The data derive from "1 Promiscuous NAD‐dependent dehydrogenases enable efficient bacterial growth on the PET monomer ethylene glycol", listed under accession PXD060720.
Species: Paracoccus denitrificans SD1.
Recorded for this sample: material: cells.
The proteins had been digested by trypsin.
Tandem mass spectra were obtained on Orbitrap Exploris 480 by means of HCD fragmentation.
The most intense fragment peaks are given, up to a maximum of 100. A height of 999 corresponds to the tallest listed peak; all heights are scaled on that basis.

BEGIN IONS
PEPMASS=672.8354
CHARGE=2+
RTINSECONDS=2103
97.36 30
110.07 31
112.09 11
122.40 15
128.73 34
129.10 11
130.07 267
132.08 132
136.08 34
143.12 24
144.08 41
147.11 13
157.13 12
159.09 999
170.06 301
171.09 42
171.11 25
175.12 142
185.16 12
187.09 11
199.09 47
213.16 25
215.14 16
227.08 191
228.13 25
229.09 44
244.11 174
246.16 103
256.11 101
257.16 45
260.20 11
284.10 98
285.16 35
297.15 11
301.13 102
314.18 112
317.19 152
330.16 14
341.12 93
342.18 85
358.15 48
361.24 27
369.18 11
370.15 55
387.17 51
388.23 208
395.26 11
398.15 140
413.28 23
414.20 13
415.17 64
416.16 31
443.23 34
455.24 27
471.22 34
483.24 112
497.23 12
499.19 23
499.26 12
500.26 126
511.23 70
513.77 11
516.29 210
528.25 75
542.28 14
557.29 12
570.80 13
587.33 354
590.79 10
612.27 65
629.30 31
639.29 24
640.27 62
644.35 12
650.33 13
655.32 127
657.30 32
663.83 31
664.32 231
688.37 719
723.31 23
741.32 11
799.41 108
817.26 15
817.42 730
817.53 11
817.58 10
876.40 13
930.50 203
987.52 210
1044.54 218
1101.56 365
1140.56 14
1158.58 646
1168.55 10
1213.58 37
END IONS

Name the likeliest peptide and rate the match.
WGGGGLETAQAAAR
Est. probability: 99%
Not ruled out: n/a

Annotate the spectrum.
159.09,Imm-W
817.42,y8
688.37,y7
1158.58,y13
1101.56,y12
587.33,y6
664.32,prec-NH3²⁺
1044.54,y11
987.52,y10
516.29,y5
388.23,y4
930.50,y9
244.11,b2
317.19,y3
175.12,y1
500.26,a6
799.41,y8-H2O
246.16,y2
301.13,b3
342.18,int. AQAA
528.25,b6
415.17,b5
358.15,b4
229.09,int. GGGG
285.16,int. GGGL
657.30,b7
663.83,prec-H2O²⁺
629.30,a7
228.13,int. GGL
171.11,int. GL
143.12,int. GL-CO
639.29,b7-H2O
542.28,y12-H2O²⁺
330.16,a4
570.80,y13-H2O²⁺
499.26,y5-NH3
112.09,Imm-R-NH3
513.77,y11-H2O²⁺